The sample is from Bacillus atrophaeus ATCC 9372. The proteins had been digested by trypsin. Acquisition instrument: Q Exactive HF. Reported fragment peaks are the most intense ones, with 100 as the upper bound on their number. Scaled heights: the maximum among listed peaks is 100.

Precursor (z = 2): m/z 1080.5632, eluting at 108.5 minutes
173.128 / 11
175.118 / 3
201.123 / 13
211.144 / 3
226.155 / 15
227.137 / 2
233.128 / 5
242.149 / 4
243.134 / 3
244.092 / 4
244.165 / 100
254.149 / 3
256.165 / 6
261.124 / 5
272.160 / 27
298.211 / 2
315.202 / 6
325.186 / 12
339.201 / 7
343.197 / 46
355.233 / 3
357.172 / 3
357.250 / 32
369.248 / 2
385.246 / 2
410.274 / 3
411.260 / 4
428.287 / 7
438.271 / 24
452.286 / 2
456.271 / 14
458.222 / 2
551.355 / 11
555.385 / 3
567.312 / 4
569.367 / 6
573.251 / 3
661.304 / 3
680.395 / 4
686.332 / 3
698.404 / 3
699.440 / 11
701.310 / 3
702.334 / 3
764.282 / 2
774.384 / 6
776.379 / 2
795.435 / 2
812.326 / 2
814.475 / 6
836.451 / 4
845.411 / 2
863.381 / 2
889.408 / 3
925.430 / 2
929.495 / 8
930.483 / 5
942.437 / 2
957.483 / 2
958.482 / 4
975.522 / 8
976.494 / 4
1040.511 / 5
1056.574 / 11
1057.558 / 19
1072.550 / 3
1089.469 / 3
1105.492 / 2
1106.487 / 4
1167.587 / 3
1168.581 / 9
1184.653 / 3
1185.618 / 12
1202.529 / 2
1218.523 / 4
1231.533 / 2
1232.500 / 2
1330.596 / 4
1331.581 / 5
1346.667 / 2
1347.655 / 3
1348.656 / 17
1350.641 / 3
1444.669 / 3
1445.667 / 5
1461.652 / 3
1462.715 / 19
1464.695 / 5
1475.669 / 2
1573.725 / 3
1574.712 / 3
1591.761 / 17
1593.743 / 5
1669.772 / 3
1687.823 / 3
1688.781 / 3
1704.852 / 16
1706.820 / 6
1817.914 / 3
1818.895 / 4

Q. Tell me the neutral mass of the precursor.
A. Subtract 1.00728 from the m/z and multiply the result by 2: 2159.112 Da.

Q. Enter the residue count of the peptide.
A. 20 residues.

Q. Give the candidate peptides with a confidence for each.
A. TVAAILENYQQDDGSVVIPK [99%]

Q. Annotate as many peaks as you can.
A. 173.128 = a2; 201.123 = b2; 211.144 = int IP; 226.155 = y2-H2O; 227.137 = y2-NH3; 242.149 = int VAA; 243.134 = int LE; 244.092 = int EN; 244.165 = y2; 254.149 = b3-H2O; 256.165 = int AAI; 272.160 = b3; 298.211 = int AIL; 315.202 = a4; 325.186 = b4-H2O; 343.197 = b4; 355.233 = int VAAI; 357.250 = y3; 369.248 = int AAIL; 438.271 = b5-H2O; 551.355 = b6-H2O; 555.385 = y5; 569.367 = b6; 680.395 = b7-H2O; 698.404 = b7; 699.440 = y7; 795.435 = b8-NH3; 814.475 = y8; 929.495 = y9; 958.482 = b9-NH3; 975.522 = b9; 1040.511 = y10-NH3; 1057.558 = y10; 1167.587 = y11-H2O; 1168.581 = y11-NH3; 1185.618 = y11; 1346.667 = b12; 1348.656 = y12; 1444.669 = b13-NH3; 1445.667 = y13-NH3; 1462.715 = y13; 1573.725 = y14-H2O; 1574.712 = y14-NH3; 1591.761 = y14; 1687.823 = y15-NH3; 1704.852 = y15; 1817.914 = y16

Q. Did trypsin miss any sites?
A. Missed cleavages: none.

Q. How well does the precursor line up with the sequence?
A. From the calculated m/z, 1080.5628, an error of +0.4 ppm follows.

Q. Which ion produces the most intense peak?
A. The signal at m/z 244.165 corresponds to y2, namely the last 2 residues (PK), charge 1+.

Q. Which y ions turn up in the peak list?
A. y2, y3, y5, y7, y8, y9, y10, y11, y12, y13, y14, y15 and y16.